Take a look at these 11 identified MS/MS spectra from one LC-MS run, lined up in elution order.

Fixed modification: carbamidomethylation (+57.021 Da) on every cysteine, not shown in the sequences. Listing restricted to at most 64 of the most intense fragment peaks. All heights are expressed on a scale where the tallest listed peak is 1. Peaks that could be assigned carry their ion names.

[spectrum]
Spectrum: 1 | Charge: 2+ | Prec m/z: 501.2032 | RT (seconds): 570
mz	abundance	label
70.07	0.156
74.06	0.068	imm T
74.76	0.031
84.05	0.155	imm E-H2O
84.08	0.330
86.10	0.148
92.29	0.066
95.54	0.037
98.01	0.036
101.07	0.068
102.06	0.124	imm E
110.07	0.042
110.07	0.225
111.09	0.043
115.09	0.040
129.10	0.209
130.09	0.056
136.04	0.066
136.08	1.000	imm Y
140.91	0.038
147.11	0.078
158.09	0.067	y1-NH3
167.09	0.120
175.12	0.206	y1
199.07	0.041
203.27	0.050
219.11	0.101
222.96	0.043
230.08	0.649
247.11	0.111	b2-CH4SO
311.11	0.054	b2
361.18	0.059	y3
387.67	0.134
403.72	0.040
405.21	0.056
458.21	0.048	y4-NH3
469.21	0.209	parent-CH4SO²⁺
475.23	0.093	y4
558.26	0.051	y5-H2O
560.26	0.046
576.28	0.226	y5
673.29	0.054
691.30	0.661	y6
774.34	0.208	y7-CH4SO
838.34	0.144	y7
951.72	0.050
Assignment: YM[+15.9949]DTNGER
Match confidence: 99%
Other candidates: none close
Calculated monoisotopic mass: 1000.3920 Da; Bond coverage: 6 of 7; Residues whose order the peaks leave open: G6-E7

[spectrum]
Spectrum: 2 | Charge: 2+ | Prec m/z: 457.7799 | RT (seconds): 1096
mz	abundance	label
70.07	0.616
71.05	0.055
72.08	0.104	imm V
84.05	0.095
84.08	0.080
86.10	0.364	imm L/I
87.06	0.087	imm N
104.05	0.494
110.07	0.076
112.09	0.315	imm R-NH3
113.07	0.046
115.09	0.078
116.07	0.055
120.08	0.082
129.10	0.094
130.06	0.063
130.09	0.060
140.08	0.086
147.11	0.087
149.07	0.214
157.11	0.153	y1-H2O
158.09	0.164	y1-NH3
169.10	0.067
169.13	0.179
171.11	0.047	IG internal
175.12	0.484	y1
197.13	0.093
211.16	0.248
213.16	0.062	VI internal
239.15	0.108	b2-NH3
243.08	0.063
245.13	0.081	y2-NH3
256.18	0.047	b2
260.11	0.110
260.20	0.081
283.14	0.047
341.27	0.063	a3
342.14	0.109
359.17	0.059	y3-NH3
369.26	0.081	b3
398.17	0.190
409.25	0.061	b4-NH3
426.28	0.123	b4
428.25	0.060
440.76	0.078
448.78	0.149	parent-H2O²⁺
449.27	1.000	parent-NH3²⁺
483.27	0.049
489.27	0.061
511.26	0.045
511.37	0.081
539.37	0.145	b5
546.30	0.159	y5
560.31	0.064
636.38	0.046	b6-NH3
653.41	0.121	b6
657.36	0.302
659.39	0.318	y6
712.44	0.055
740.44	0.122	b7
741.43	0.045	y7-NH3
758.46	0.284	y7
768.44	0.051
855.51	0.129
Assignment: RVIGINSR
Match confidence: 99%
Other candidates: none close
Calculated monoisotopic mass: 913.5457 Da; Bond coverage: 7 of 7; Residues whose order the peaks leave open: none

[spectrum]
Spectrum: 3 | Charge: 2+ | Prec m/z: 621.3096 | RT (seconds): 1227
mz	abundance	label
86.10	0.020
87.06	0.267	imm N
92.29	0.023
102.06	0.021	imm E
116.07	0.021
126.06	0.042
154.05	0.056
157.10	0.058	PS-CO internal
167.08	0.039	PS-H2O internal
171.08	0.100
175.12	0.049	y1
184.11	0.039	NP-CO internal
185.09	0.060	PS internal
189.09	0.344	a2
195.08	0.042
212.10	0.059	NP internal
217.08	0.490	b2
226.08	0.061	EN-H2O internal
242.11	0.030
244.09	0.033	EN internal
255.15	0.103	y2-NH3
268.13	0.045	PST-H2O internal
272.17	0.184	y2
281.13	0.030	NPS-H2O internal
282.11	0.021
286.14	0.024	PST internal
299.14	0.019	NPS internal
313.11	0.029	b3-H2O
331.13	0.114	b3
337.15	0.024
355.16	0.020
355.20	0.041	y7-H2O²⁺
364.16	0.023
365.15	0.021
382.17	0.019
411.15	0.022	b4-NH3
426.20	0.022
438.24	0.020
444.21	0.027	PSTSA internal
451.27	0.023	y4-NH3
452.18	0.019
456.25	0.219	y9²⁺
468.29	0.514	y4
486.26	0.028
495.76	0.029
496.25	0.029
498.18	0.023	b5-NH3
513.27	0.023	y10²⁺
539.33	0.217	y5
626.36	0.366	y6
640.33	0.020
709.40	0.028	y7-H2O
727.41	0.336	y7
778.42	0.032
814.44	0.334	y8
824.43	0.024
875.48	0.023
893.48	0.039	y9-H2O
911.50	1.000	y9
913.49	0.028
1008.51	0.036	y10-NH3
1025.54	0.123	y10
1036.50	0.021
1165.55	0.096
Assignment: SENPSTSAPVPR
Match confidence: 99%
Other candidates: none close
Calculated monoisotopic mass: 1240.6048 Da; Bond coverage: 9 of 11; Residues whose order the peaks leave open: S1-E2, P9-V10

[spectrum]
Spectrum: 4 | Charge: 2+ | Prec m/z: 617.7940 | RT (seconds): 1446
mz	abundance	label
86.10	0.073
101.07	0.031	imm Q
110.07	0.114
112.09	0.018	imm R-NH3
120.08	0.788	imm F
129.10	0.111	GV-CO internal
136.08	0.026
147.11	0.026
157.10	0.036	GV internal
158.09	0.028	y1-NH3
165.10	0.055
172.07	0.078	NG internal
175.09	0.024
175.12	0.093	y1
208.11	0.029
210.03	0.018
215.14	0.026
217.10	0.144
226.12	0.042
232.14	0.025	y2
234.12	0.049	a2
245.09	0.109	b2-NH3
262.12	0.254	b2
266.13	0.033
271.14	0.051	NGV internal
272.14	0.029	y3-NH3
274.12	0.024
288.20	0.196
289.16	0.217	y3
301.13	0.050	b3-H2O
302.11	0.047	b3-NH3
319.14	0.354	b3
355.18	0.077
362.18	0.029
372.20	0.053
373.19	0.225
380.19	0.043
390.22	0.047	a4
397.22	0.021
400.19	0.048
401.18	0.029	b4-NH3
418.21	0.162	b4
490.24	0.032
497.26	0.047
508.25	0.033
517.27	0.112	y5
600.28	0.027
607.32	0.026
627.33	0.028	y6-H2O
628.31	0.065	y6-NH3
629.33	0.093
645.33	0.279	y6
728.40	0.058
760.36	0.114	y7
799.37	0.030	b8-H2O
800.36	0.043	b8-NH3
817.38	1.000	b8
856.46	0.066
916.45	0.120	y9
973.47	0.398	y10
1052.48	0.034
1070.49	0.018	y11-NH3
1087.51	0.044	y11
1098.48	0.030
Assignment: FNGVGDQVEGGR
Match confidence: 99%
Other candidates: none close
Calculated monoisotopic mass: 1233.5738 Da; Bond coverage: 11 of 11; Residues whose order the peaks leave open: none
Apparently also in the isolation window: ELHQVPEDIR, 2+, precursor 618.32. Ions: y2 = 288.20, b3 = 380.19, b4 = 508.25, y5 = 629.33, y6 = 728.40, y7 = 856.46

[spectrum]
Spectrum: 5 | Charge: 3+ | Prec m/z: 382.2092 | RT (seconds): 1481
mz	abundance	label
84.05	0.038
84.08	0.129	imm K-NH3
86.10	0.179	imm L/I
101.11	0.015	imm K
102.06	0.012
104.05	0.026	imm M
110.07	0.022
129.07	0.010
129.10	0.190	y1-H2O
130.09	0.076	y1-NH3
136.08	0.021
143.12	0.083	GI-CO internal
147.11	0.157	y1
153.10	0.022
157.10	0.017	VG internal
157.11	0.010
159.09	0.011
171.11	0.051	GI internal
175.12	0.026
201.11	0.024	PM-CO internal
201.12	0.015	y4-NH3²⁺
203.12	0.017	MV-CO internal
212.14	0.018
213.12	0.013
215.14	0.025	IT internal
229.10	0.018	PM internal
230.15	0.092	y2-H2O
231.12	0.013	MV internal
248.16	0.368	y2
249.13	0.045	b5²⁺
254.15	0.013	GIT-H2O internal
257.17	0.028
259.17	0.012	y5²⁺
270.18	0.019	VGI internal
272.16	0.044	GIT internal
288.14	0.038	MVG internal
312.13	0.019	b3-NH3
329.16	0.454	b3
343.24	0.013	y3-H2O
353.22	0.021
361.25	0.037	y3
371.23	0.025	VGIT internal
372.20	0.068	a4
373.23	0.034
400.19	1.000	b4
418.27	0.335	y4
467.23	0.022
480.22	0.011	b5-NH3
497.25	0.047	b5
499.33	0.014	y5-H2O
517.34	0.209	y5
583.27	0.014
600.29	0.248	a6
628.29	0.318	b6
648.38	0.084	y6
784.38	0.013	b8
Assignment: RGDAPMVGITK
Match confidence: 99%
Other candidates: none close
Calculated monoisotopic mass: 1143.6070 Da; Bond coverage: 8 of 10; Residues whose order the peaks leave open: R1-D3

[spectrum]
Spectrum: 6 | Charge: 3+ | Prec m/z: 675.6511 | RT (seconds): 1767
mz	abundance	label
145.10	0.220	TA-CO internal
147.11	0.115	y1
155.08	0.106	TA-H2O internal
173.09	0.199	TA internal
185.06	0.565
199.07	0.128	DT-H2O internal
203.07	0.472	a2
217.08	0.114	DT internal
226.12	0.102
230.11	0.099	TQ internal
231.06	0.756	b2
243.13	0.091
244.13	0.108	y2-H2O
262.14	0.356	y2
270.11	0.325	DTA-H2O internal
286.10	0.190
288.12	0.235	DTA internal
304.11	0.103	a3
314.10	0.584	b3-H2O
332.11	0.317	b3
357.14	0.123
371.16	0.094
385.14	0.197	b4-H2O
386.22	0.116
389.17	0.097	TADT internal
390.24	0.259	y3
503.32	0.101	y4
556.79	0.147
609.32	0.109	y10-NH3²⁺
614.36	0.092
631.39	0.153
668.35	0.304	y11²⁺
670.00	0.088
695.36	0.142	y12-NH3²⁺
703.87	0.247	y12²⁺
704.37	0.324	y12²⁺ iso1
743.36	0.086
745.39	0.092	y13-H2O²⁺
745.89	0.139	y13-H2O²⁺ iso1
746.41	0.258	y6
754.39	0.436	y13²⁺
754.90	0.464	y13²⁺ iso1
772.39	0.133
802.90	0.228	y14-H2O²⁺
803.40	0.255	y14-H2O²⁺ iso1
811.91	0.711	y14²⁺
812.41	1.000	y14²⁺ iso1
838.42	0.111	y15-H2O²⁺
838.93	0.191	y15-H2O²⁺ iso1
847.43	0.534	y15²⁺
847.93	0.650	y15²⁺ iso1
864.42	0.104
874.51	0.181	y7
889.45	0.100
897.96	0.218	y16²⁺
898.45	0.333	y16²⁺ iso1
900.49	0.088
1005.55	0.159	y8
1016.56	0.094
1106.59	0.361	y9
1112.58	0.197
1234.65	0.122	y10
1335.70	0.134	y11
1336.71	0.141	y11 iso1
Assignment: DDTADTATQTMKDQLKDK
Match confidence: 99%
Other candidates: none close
Calculated monoisotopic mass: 2023.9368 Da; Bond coverage: 15 of 17; Residues whose order the peaks leave open: D13-Q14

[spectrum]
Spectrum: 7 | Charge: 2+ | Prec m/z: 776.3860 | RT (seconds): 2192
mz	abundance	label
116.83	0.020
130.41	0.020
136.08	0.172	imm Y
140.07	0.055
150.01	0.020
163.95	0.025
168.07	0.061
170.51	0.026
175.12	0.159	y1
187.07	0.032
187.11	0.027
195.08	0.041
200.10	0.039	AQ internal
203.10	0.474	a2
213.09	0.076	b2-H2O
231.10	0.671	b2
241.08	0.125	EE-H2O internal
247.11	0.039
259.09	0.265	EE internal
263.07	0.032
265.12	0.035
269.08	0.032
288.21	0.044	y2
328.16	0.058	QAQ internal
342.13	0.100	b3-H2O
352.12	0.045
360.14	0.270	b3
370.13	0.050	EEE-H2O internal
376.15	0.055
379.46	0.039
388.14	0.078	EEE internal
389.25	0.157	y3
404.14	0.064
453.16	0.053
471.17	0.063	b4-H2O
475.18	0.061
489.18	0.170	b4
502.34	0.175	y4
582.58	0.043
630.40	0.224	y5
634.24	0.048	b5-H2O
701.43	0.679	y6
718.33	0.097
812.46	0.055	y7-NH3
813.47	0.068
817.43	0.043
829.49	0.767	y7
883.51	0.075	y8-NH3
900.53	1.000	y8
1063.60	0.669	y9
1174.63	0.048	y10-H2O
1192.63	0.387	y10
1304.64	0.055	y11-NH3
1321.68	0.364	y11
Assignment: TEEEYAQAQLTLR
Match confidence: 99%
Other candidates: none close
Calculated monoisotopic mass: 1550.7577 Da; Bond coverage: 11 of 12; Residues whose order the peaks leave open: T1-E2

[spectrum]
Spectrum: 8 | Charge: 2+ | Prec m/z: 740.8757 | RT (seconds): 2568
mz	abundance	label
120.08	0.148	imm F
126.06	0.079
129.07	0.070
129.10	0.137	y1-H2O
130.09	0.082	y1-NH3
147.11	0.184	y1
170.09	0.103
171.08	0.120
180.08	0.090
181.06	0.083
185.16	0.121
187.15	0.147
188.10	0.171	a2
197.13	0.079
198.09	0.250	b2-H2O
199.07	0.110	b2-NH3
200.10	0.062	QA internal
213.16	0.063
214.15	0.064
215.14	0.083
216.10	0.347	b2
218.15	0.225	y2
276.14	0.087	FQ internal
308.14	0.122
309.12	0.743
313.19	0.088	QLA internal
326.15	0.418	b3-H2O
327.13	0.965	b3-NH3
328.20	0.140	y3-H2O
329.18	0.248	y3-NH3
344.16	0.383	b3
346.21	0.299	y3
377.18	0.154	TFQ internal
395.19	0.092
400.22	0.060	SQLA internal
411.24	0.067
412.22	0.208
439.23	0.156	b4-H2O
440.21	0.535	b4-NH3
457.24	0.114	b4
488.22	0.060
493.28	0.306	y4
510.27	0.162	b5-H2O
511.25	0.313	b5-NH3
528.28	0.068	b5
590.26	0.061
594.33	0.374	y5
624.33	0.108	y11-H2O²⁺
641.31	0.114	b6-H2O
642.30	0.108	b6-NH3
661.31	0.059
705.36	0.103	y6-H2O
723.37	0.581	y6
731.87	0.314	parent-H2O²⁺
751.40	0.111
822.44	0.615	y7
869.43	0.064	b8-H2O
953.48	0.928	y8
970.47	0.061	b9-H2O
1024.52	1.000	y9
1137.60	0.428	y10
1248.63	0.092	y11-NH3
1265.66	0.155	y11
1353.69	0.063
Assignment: QSQLAMVETFQAK
Match confidence: 99%
Other candidates: none close
Calculated monoisotopic mass: 1479.7392 Da; Bond coverage: 11 of 12; Residues whose order the peaks leave open: Q1-S2

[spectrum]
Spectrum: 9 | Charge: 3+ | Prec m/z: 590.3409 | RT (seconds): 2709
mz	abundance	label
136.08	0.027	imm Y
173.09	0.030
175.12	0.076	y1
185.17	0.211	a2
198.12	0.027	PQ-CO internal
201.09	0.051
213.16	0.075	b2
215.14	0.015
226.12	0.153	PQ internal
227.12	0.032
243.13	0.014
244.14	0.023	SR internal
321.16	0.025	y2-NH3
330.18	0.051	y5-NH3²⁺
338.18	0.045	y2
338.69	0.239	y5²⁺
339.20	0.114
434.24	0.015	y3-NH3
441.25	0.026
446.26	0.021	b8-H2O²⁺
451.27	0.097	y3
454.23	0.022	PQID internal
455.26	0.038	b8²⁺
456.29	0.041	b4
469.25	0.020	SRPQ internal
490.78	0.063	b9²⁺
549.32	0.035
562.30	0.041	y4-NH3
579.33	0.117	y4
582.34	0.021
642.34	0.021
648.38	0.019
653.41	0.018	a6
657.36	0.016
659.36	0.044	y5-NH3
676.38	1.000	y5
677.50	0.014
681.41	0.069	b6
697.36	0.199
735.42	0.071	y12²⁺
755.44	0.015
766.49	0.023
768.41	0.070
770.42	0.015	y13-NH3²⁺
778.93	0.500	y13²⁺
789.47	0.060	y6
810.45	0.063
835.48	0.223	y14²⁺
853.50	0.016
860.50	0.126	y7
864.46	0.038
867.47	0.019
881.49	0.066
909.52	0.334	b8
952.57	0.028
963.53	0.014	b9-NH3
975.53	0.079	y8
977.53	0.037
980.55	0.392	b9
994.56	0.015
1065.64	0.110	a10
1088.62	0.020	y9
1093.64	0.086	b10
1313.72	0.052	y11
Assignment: VLSRPQIDALPQIYR
Match confidence: 99%
Other candidates: none close
Calculated monoisotopic mass: 1767.9996 Da; Bond coverage: 13 of 14; Residues whose order the peaks leave open: P5-Q6

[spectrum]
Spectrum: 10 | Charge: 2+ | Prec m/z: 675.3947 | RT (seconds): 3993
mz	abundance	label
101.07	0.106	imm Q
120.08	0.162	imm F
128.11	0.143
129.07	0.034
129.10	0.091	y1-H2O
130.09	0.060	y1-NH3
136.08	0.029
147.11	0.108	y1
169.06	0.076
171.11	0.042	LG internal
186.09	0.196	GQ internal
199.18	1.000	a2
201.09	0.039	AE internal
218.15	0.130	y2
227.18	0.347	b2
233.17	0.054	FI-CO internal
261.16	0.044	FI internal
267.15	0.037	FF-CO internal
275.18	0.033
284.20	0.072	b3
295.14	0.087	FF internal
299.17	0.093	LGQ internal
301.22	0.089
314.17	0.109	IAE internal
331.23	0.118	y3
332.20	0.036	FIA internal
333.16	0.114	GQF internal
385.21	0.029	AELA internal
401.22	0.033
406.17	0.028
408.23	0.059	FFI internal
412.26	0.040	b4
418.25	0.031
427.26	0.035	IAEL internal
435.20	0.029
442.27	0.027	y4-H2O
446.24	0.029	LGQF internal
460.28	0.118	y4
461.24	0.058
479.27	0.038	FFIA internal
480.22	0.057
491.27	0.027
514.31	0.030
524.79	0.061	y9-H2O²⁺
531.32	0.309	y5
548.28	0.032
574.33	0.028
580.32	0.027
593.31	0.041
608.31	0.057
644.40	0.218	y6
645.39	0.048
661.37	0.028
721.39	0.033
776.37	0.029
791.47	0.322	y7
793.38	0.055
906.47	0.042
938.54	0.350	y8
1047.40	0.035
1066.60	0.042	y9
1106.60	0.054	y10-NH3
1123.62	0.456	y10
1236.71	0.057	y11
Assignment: LLGQFFIAELAK
Match confidence: 99%
Other candidates: none close
Calculated monoisotopic mass: 1348.7755 Da; Bond coverage: 11 of 11; Residues whose order the peaks leave open: none

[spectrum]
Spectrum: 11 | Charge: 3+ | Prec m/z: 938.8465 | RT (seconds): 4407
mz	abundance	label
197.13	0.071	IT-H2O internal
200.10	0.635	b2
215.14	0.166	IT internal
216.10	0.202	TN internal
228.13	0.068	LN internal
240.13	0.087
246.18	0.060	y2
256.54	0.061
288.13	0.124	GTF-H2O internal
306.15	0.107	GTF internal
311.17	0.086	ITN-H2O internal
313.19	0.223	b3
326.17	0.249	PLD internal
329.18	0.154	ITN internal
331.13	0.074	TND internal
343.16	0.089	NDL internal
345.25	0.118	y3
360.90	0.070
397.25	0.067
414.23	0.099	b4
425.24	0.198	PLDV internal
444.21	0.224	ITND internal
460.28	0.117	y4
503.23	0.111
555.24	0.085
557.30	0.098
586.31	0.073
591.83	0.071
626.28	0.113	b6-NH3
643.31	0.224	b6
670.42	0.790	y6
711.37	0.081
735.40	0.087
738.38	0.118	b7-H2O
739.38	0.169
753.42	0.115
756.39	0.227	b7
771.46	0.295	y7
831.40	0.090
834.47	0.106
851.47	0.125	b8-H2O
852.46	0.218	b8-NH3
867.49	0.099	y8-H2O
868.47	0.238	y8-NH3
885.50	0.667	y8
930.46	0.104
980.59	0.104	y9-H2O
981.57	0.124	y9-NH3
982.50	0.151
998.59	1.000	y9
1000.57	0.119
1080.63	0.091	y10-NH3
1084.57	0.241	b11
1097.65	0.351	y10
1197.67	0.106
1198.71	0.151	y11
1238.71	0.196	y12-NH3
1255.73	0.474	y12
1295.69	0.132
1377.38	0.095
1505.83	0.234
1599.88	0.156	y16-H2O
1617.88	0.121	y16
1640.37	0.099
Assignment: AQITNDLISGAIGGTFGTVLNTPLDVVK
Match confidence: 99%
Other candidates: none close
Calculated monoisotopic mass: 2813.5175 Da; Bond coverage: 17 of 27; Residues whose order the peaks leave open: A1-Q2, N5-D6, I8-A11, G13-F16, P23-L24, V27-K28

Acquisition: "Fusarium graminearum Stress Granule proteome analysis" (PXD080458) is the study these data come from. Sample species: Fusarium graminearum. Experimental condition: extract: stress granule-enriched fraction. The protease used was trypsin. Mass spectrometer: Q Exactive.